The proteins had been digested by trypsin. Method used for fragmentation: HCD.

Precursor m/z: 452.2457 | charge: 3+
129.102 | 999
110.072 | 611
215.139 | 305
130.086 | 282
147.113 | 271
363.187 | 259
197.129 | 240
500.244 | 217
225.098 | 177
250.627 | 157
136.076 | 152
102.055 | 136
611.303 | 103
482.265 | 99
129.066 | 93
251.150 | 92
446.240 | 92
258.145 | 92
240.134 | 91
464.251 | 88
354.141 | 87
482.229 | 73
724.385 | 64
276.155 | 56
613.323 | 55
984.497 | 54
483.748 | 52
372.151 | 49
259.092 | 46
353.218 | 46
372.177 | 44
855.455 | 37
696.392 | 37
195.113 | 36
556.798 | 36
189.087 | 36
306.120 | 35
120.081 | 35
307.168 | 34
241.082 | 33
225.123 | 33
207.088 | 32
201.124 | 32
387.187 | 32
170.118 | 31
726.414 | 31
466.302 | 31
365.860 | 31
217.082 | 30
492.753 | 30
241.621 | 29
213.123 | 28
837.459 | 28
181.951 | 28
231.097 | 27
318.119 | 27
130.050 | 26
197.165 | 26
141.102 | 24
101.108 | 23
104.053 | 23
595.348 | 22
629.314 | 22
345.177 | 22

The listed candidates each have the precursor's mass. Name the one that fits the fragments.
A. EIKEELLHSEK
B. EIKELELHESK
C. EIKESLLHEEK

Option: A; peptide: EIKEELLHSEK.

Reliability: 99%
Explained peaks:
m/z 129.102: y1-H2O
m/z 110.072: imm. H
m/z 215.139: a2
m/z 130.086: y1-NH3
m/z 147.113: y1
m/z 363.187: y3
m/z 500.244: y4
m/z 225.098: internal HS
m/z 250.627: y4^2
m/z 102.055: a1
m/z 611.303: b5-H2O
m/z 482.265: b4-H2O
m/z 251.150: internal LH
m/z 446.240: parent-H2O^3
m/z 258.145: y2-H2O
m/z 354.141: internal HSE
m/z 724.385: b6-H2O
m/z 276.155: y2
m/z 613.323: y5
m/z 984.497: y8
m/z 483.748: y8-H2O^2
m/z 259.092: internal EE
m/z 353.218: b3-H2O
m/z 372.177: internal EEL
m/z 855.455: y7
m/z 556.798: y9^2
m/z 189.087: internal SE-CO
m/z 307.168: y5^2
m/z 241.082: internal EE-H2O
m/z 225.123: b2-H2O
m/z 207.088: internal HS-H2O
m/z 387.187: internal KEE
m/z 726.414: y6
m/z 217.082: internal SE
m/z 492.753: y8^2
m/z 241.621: y4-H2O^2
m/z 231.097: internal EE-CO
m/z 101.108: imm. K
m/z 629.314: b5
m/z 345.177: y3-H2O